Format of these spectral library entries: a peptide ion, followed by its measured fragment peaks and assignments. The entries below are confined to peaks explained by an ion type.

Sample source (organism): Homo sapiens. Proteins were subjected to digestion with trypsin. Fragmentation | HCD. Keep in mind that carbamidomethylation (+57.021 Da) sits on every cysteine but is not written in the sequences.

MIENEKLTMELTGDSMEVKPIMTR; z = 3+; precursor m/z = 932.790
BEGIN PEAKS
mz 175.118; y 91; assignment y1
mz 215.140; y 41; assignment internal-LT
mz 217.137; y 487; assignment a2
mz 245.132; y 201; assignment b2
mz 274.104; y 40; assignment internal-TGD
mz 407.210; y 61; assignment y3
mz 596.319; y 252; assignment y10(2+)
mz 617.258; y 119; assignment b5
mz 617.345; y 1000; assignment y5
mz 745.442; y 379; assignment y6
mz 789.404; y 82; assignment y14(2+)
mz 844.505; y 280; assignment y7
mz 858.442; y 73; assignment b7
mz 927.125; y 97; assignment prec-NH3(3+)
mz 927.453; y 188; assignment prec-NH3(3+) M+1
mz 959.478; y 84; assignment b8
mz 969.970; y 199; assignment y17(2+)
mz 973.545; y 232; assignment y8
mz 1026.523; y 271; assignment y18(2+)
mz 1090.557; y 273; assignment y19(2+)
mz 1104.592; y 96; assignment y9
mz 1191.632; y 85; assignment y10
mz 1363.676; y 102; assignment y12
mz 1464.713; y 90; assignment y13
END PEAKS
Assignment confidence: near certain, 99%